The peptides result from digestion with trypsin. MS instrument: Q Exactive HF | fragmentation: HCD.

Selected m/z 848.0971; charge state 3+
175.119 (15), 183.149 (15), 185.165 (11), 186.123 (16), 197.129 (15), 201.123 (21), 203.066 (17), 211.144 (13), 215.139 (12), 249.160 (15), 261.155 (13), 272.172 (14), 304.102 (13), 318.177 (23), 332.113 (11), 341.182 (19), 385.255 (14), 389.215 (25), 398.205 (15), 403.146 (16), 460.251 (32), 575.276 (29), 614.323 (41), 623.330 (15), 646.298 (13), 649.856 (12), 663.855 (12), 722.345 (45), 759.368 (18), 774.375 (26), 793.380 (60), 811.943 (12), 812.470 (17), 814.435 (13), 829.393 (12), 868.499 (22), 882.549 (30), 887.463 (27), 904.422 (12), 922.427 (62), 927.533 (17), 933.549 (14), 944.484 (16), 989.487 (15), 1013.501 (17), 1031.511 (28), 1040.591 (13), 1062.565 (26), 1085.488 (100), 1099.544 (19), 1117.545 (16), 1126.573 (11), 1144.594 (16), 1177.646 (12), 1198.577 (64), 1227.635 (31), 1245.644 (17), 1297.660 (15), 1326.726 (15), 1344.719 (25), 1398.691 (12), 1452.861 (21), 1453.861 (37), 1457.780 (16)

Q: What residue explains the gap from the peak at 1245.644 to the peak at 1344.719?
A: Gap of 99.075 observed, consistent with residue mass 99.068 for valine (V).

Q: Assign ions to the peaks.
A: 1085.488 -> y10 | 1198.577 -> y11 | 922.427 -> y9 | 793.380 -> y8 | 722.345 -> y7 | 614.323 -> b12-H2O^2 | 460.251 -> y5 | 1227.635 -> b12-H2O | 575.276 -> y6 | 1031.511 -> b10 | 887.463 -> b8 | 774.375 -> b7 | 389.215 -> y4 | 1344.719 -> b13 | 318.177 -> y3 | 201.123 -> int. SL | 1013.501 -> b10-H2O | 1245.644 -> b12 | 1144.594 -> b11 | 1457.780 -> b14 | 944.484 -> b9 | 1326.726 -> b13-H2O | 398.205 -> b4 | 623.330 -> b12^2 | 1297.660 -> y12 | 197.129 -> int. LT-H2O | 261.155 -> y2 | 904.422 -> y9-H2O | 663.855 -> b13-H2O^2 | 215.139 -> int. LT | 1398.691 -> y13 | 1126.573 -> b11-H2O

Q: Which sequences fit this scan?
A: KPGDTFQIGSLTVLYEAFDAAGNK
Match confidence: 99%